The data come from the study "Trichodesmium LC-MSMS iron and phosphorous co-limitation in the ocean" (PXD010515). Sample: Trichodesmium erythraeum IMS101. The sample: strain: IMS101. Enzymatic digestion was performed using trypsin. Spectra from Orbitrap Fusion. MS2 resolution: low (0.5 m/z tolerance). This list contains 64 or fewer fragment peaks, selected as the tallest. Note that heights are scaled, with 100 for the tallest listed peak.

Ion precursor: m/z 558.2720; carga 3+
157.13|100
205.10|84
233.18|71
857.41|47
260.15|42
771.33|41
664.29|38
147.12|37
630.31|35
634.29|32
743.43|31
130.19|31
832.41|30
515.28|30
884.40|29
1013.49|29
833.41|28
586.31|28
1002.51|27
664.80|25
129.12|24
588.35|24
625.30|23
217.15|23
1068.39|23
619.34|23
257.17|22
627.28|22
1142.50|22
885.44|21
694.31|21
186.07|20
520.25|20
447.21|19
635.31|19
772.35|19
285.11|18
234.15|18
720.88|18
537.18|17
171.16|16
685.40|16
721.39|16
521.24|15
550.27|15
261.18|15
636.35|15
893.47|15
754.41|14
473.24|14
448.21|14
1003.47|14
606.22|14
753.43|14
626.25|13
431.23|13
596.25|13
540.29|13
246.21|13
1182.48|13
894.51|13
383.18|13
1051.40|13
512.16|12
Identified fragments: 147.12 y(1) +K; 260.15 y(2) +I; 520.25 y(4) +ME; 634.29 y(5) +N; 771.33 y(6) +H; 884.40 y(7) +L; 1013.49 y(8) +E; 1142.50 y(9) +E; 664.29 y(11)^2+ +GQ; 720.88 y(12)^2+ +I; 233.18 b(2) +TM; 129.12 y(1)-H2O; 205.10 a(2); 772.35 y(6) isotope; 885.44 y(7) isotope
Proposed sequence: TMIGQEELHNMEIK (confidence 99%)
Mods: none
Intensity explained: 34%
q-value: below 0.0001
Protein match: Ferritin and Dps (Tery_2787, Q110V6)
Location: 127-140
Residues the ladder does not order: T1-M2, G4-Q5, M11-E12